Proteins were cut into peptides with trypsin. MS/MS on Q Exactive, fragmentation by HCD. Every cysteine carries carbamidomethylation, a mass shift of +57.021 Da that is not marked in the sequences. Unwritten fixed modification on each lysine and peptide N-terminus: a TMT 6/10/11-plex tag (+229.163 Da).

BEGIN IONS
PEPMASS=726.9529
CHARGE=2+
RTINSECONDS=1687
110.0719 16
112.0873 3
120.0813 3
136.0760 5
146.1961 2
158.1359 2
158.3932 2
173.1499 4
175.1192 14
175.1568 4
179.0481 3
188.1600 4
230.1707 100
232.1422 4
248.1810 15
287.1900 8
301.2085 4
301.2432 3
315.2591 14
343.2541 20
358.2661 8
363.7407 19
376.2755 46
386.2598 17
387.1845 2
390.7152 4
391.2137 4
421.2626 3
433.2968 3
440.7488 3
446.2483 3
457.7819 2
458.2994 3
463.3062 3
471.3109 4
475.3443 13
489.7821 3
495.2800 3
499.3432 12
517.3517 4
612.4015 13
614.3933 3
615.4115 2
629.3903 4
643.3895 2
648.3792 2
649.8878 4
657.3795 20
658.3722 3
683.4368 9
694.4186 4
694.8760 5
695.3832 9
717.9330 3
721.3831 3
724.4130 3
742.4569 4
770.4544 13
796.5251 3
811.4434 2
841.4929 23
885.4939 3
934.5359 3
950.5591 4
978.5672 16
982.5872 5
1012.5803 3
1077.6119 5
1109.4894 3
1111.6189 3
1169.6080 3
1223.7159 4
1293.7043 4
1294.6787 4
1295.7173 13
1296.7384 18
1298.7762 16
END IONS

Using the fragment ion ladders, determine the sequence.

The precursor m/z of 726.9529 at charge 2+ translates to a neutral mass of 1451.891 Da.

y series, read from the C-terminus, starting from water plus a proton (19.018):
y1 376.2755: +357.2577 = K(+229.16)
y2 475.3443: +99.0688 = V
y3 612.4015: +137.0572 = H
y4 683.4368: +71.0353 = A
y5 796.5251: +113.0883 = L/I
y ion 982.5872: +186.0621 = a gap that could be W, or A + D, or E + G
Subtract the last y ion from the whole peptide (MH+): 470.31 = a gap that could be L/I + Q, after taking off the terminal +229.16

The b ions, taken from the N-terminus, build up from a proton (1.007):
b1 343.2541: +342.2468 = L/I with the terminal +229.16
b2 471.3109: +128.0568 = Q
b ion 657.3795: +186.0686 = a gap that could be W, or A + D, or E + G
b ion 770.4544: +113.0749 = L/I
b ion 841.4929: +71.0385 = A
b ion 978.5672: +137.0743 = H
From the last b ion up to MH+ less water: 456.32 = a gap that could be K(+229.16) + V

Reading, N- to C-terminus: LQ[186.0686]LAHVK (unresolved stretches are given as masses). I and L are not distinguished.

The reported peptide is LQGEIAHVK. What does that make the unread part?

GE weighs 186.064, for the gap of 186.0686.
Calculated mass 1451.887 Da; observed 1451.891 Da.

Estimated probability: 0.99
Peaks accounted for:
230.17 → intact tag
376.28 → y1
841.49 → b6
343.25 → b1
657.38 → b4
110.07 → imm. H
978.57 → b7
315.26 → a1
612.40 → y3
475.34 → y2
770.45 → b5
683.44 → y4
358.27 → y1-18
1077.61 → b8
982.59 → y7
950.56 → a7
471.31 → b2
489.78 → b7^2
717.93 → prec-18^2
796.53 → y5